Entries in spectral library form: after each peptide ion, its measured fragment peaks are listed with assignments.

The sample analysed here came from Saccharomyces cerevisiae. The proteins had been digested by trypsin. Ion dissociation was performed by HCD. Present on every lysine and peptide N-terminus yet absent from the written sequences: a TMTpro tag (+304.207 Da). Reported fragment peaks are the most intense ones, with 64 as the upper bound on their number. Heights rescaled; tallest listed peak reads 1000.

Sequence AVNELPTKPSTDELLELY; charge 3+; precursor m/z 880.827
854.107 (1000)
718.405 (388) [b4]
731.449 (386) [b8++]
178.399 (237)
1200.089 (234)
831.489 (224) [b5]
996.049 (139) [b13++]
178.392 (133)
1052.589 (115) [b14++]
853.773 (113)
475.319 (89) [b2]
305.214 (89) [whole tag]
376.252 (88) [b1]
589.363 (79) [b3]
388.288 (78)
1199.589 (70)
295.165 (69) [y2]
1071.038 (66)
182.081 (66) [y1]
717.450 (65)
643.293 (64) [int(PSTDEL)]
931.531 (64) [b12++]
243.133 (62)
401.166 (58) [int(PSTD)]
722.443 (58) [b8-H2O++]
530.209 (57) [int(PSTDE)]
451.320 (53)
1273.695 (53)
1109.131 (52) [b15++]
853.436 (50)
848.105 (49)
230.169 (47)
885.421 (45)
1166.073 (45)
1160.612 (45)
1191.580 (44)
1515.817 (42)
1038.596 (39)
709.437 (39)
690.410 (38) [a4]
631.410 (38) [int(PTK)]
756.376 (37)
215.139 (36)
1879.735 (34)
348.256 (34) [a1]
1193.091 (33)
1031.569 (33)
623.352 (32)
803.496 (31) [a5]
613.398 (29) [int(PTK-H2O)]
1046.610 (29)
728.379 (28)
1029.592 (28) [b7]
580.807 (28)
1041.000 (26)
484.203 (26)
625.285 (26)
1214.587 (25)
1191.081 (25)
1283.747 (25)
637.352 (25)
990.471 (25)
733.371 (24)
1060.042 (24)
Confidence in the match: 0.99

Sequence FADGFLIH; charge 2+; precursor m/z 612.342
156.077 (1000) [y1]
842.436 (781) [b5]
955.518 (443) [b6]
695.368 (371) [b4]
814.441 (334) [a5]
110.071 (251) [immonium H]
638.347 (216) [b3]
269.161 (170) [y2]
452.283 (164) [b1]
120.081 (139) [immonium F]
927.525 (98) [a6]
737.434 (95)
736.431 (83)
305.214 (81) [whole tag]
850.517 (68)
451.320 (67)
523.320 (65) [b2]
1068.604 (56) [b7]
251.150 (54) [y2-H2O]
562.316 (52)
424.288 (49) [a1]
591.351 (48)
590.347 (46)
675.400 (43)
136.076 (42)
243.109 (36)
230.170 (35)
388.289 (35)
822.522 (34)
849.514 (34)
754.413 (31)
244.092 (29) [int(ADG)]
954.494 (29)
551.351 (27)
178.399 (25)
883.455 (25)
1040.607 (23) [a7]
586.335 (23) [y5]
680.412 (22)
178.392 (21)
227.066 (21)
242.150 (21)
679.409 (19)
746.436 (19)
382.245 (19) [y3]
338.204 (18)
434.257 (18)
841.437 (17)
651.435 (17)
233.180 (16)
318.181 (16) [int(GFL)]
293.113 (14)
216.098 (14)
1063.531 (14)
781.483 (14)
261.119 (13)
461.305 (13)
564.404 (13)
821.518 (13)
661.421 (13)
882.453 (13)
232.177 (13)
963.600 (13)
319.677 (12)
Confidence in the match: 0.99